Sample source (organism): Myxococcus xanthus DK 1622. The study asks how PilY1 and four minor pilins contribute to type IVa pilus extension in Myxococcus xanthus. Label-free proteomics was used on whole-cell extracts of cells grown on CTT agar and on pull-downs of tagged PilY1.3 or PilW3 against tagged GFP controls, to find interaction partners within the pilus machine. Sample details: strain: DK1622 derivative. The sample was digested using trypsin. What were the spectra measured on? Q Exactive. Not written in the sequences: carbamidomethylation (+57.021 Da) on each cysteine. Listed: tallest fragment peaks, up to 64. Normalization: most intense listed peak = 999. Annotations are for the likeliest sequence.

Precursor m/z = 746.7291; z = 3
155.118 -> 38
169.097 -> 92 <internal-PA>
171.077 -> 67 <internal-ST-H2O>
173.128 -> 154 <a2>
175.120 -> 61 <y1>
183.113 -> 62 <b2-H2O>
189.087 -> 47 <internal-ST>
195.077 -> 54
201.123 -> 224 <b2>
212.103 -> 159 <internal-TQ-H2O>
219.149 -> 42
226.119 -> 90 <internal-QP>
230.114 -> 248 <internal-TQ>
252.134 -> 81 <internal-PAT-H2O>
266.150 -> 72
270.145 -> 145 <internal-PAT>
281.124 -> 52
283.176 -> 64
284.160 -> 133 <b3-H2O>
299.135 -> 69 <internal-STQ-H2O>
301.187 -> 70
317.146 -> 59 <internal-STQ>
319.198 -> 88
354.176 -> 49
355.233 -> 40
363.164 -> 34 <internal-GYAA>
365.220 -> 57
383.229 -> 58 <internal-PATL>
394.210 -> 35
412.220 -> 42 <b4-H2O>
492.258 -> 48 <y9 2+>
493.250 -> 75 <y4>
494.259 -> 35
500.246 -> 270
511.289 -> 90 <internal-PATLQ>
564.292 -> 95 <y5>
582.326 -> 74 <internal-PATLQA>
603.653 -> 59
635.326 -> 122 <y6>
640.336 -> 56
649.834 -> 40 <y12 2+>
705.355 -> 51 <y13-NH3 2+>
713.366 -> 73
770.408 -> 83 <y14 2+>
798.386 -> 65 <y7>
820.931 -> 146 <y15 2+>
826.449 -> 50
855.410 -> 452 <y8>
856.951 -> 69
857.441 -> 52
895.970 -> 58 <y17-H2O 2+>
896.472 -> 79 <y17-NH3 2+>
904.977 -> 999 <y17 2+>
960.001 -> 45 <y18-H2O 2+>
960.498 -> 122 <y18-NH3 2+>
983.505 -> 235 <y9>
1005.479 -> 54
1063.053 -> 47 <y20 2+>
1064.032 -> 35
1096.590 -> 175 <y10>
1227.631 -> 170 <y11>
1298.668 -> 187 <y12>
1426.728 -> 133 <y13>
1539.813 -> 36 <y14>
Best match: ISTQPATLQAMLKGYAAGFNR
Posterior probability: 0.99
Lower-ranked matches: none
Protein match: Penicillin acylase family protein (MXAN_2906, Q1D8A6)
Taxon: Myxococcus xanthus